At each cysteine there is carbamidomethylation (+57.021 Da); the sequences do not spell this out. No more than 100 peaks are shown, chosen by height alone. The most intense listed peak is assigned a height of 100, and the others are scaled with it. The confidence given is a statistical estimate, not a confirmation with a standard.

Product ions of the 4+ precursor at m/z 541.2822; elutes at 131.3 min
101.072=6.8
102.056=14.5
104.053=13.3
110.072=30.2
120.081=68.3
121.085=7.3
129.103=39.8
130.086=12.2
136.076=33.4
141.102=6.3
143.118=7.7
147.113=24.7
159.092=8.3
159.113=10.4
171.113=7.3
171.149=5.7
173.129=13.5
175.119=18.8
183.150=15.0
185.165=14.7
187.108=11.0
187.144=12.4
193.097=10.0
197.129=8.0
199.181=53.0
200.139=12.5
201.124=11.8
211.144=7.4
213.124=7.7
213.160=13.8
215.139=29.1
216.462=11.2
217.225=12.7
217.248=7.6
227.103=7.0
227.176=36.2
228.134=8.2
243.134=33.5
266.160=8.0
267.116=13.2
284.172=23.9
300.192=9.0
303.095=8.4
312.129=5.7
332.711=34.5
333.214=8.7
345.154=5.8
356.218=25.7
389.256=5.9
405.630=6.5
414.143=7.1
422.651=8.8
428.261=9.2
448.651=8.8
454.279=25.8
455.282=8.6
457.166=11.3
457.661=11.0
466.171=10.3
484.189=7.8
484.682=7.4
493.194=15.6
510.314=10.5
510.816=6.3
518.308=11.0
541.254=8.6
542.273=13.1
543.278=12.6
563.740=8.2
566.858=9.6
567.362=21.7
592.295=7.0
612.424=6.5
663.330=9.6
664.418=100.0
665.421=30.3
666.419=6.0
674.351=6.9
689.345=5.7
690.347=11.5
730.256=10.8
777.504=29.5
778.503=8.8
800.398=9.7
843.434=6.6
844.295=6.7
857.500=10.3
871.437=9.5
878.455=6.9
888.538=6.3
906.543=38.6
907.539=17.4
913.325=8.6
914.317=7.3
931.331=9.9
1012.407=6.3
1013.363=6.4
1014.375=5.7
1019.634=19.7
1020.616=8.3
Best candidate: SSHCGSNNSVLLELPIGLHK (confidence 99%)
Monoisotopic mass: 2161.0950 Da | Precursor mass error: +2.2 ppm | Intensity explained: 49% | Backbone bonds with an ion: 13 of 19 | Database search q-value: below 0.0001 | Protein match: Rho GTPase-activating protein 35 (ARHGAP35, Q9NRY4) | Position in protein: 811-830 | Order not shown by the fragments: S1-H3, C4-N7, G17-L18
Fragment assignments: 664.418 = y6, 129.103 = y1-H2O, 906.543 = y8, 332.711 = y6++, 665.421 = y6 13C, 110.072 = imm H, 777.504 = y7, 454.279 = y4, 356.218 = int LLE, 147.113 = y1, 284.172 = y2, 567.362 = y5, 1019.634 = y9, 907.539 = y8 13C, 102.056 = imm E, 130.086 = y1-NH3, 457.166 = b9-H2O++, 457.661 = b9-NH3++, 518.308 = int PIGLH, 730.256 = b7, 510.314 = y9++, 466.171 = b9++, 931.331 = b9, 566.858 = y10++, 300.192 = int SVL, 422.651 = b8++, 778.503 = y7 13C, 333.214 = y6++ 13C, 455.282 = y4 13C, 913.325 = b9-H2O, 563.740 = b11-NH3++, 266.160 = y2-H2O, 914.317 = b9-NH3, 414.143 = b8-NH3++, 844.295 = b8, 1013.363 = b10-NH3, 888.538 = y8-H2O, 1012.407 = b10-H2O, 510.816 = y9++ 13C, 666.419 = y6 13C2, 389.256 = y7++, 312.129 = b3, 1014.375 = b10-NH3 13C

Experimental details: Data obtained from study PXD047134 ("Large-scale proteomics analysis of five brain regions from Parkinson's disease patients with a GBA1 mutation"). Organism: Homo sapiens. Conditions of this sample: material: brain tissue; clinical group: idiopathic Parkinson's disease. The protease used was trypsin. Spectra from Q Exactive HF, fragmentation method HCD.